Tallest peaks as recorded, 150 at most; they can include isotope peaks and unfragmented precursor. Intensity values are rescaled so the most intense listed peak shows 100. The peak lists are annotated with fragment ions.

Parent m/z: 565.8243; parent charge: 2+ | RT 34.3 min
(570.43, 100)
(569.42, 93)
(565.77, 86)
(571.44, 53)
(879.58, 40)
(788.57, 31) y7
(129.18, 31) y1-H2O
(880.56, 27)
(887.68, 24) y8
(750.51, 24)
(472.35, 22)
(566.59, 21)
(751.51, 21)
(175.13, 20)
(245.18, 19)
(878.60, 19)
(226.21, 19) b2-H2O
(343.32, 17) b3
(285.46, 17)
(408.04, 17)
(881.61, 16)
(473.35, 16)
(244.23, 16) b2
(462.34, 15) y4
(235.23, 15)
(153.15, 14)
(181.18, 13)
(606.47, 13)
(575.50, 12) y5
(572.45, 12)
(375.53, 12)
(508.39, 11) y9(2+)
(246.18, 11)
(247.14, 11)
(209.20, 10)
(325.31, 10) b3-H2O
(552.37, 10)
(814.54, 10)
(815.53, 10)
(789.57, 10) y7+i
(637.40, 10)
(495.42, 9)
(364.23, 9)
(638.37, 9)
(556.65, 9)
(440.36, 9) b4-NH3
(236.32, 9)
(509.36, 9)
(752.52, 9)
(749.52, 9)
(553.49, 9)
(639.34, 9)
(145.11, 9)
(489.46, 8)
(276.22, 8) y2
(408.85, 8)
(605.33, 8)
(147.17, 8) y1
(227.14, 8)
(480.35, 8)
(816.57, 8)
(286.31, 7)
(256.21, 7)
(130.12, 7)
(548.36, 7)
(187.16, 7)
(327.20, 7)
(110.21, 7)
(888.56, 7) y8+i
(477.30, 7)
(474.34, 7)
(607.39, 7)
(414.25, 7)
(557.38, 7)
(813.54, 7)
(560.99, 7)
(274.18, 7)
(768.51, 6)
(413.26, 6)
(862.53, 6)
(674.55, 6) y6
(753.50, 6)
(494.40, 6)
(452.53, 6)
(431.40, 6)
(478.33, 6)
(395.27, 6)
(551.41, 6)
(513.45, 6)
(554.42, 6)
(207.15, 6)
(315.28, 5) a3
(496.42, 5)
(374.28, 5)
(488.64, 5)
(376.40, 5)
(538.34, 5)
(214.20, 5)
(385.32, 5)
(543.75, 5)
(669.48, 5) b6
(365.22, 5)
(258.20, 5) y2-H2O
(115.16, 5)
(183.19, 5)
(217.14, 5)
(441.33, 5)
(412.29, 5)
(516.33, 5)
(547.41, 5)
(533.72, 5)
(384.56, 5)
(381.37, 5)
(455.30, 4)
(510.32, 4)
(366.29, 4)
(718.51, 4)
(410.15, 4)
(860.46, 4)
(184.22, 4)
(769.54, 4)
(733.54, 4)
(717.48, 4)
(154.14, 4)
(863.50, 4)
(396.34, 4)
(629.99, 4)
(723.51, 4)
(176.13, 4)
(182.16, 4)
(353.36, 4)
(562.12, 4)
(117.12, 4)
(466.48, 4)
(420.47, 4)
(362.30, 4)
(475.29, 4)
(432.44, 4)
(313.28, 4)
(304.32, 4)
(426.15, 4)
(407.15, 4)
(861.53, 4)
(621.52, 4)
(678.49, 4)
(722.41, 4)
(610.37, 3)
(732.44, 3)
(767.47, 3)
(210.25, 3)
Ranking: {"DKVNVISVEK": "90%"}
Molecular formula: C49H87N13O17 | Matched intensity: 16% | Bonds covered: 8 of 9 | Source protein: Carboxyl-terminal protease, putative (DR_1551, Q9RU43) | Location: 191-200 | Protein's organism: Deinococcus radiodurans | Observed mass: 1129.634 Da | Stretches of unproven order: S7-V8

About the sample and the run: Taxonomy: Deinococcus radiodurans R1 = ATCC 13939 = DSM 20539. Experimental condition: strain: R1 (ATCC 13939); material: whole-cell lysate; genotype: wild type; treatment: 8-oxoG-modified RNA bait; medium: TGY; time: harvested at OD600 0.8; extract: RNA affinity pull-down eluate. Enzyme: trypsin. For these spectra the fragmentation method was HCD. Fragment m/z values are accurate only to about 0.5.